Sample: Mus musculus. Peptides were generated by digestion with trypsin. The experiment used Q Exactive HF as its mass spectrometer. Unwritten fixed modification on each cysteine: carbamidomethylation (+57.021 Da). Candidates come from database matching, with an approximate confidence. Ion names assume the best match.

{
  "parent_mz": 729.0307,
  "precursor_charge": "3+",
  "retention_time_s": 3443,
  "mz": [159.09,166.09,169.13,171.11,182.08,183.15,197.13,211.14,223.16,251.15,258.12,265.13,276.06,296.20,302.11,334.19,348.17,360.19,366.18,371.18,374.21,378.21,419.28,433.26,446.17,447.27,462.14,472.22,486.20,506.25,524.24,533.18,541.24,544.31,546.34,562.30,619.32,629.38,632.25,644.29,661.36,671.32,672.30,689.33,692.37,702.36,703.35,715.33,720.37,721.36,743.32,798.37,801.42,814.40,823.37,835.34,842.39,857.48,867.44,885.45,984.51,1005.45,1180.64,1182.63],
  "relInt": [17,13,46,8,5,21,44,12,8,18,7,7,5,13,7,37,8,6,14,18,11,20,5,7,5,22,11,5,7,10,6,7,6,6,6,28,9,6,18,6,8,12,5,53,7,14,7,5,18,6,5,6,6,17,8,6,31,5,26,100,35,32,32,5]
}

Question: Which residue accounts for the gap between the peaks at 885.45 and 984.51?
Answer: The residue matching the gap of 99.06 is valine (V), residue mass 99.07.

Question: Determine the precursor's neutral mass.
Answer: The neutral mass is 2184.070 Da, from (m/z − 1.00728) × 3.

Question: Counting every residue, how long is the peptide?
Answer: The peptide is 19 residues long.

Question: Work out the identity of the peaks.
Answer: 166.09 (y1 +F), 689.33 (y6), 885.45 (y8 +PV), 984.51 (y9 +V), 1180.64 (y11 +PV), 171.11 (b2 +VA), 472.22 (b4 +WD), 632.25 (b5 +C), 842.39 (b7 +PI), 1005.45 (b8 +Y), 671.32 (y6-H2O), 867.44 (y8-H2O), 814.40 (a7), 296.20 (internal PVV), 334.19 (internal PVH), 360.19 (internal YPV), 366.18 (internal HLD), 371.18 (internal CPI), 374.21 (internal PIY), 433.26 (internal VPVH), 447.27 (internal PVHL), 462.14 (internal WDC), 486.20 (internal DCPI), 533.18 (internal AWDC), 562.30 (internal PVHLD), 619.32 (internal PVHLDG), 629.38 (internal PVVPVH), 159.09 (immonium W)

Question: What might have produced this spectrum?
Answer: VAWDCPIYPVVPVHLDGTF, probability 0.99

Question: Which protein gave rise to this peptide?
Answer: Ear6 protein (Ear6, Q923L7), residues 137 to 155 (not unique: other genes encoding it, 1).

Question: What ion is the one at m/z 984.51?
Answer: That's y9 at m/z 984.51, in other words the last 9 residues (VPVHLDGTF), charge 1+.

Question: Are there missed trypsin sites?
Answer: There are none.